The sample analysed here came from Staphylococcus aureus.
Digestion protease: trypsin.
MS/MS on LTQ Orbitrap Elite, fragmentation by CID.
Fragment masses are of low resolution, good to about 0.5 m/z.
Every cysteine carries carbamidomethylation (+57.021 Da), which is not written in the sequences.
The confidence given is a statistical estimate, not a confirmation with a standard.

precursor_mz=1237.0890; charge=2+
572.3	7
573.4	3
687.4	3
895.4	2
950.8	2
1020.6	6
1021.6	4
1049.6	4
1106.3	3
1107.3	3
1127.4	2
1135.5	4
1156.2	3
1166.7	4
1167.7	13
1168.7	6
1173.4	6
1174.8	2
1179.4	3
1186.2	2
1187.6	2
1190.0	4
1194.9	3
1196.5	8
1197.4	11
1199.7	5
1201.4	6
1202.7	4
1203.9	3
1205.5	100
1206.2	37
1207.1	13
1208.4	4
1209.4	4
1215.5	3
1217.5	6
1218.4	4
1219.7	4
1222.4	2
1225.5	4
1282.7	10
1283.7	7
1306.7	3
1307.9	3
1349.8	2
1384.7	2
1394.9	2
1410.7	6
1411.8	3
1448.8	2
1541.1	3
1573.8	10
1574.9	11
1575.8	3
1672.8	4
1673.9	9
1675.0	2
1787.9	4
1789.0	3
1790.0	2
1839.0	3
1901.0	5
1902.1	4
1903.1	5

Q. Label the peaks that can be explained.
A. y4+ at 572.3 | b5+ at 573.4 | y5+ at 687.4 | y8+ at 1020.6 | y8+ isotope at 1021.6 | y9+ at 1167.7 | y9+ isotope at 1168.7 | b10-NH3+ at 1174.8 | y19++ at 1187.6 | y10+ at 1282.7 | y10+ isotope at 1283.7 | b11+ at 1306.7 | y11+ at 1410.7 | y11+ isotope at 1411.8 | y12+ at 1573.8 | y12+ isotope at 1574.9 | y13+ at 1672.8 | y14+ at 1787.9 | y14+ isotope at 1789.0 | y15+ at 1901.0

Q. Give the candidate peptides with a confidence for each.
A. VVNM[Oxidation]IIDVYKDFGFEDYSFR
Confidence in the match: high

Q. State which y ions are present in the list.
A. y4, y5, y8, y9, y10, y11, y12, y13, y14, y15 and y19.